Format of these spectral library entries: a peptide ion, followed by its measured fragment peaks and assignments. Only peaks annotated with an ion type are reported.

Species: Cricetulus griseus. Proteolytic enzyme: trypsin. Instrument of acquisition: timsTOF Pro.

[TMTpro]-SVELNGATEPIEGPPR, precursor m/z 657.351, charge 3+
158.093	262	y1-NH3
352.196	134	y3-NH3
369.227	192	y3
426.246	170	y4
491.315	270	b2
555.288	398	y5
592.357	83	a3
620.359	745	b3
668.375	187	y6
733.436	393	b4
765.424	999	y7
847.480	81	b5
886.503	125	b6-H2O
904.505	112	b6
995.526	231	y9
Confidence: very strong

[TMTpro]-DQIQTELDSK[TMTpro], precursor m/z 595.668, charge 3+
420.243	271	b1
451.319	106	y1
520.305	129	a2
531.278	21	b2-NH3
538.352	161	y2
548.300	999	b2
633.389	235	a3
635.366	85	y3-H2O
644.354	25	b3-NH3
653.379	362	y3
661.383	562	b3
761.451	44	a4
766.463	134	y4
789.440	112	b4
872.483	81	b5-H2O
Confidence: very strong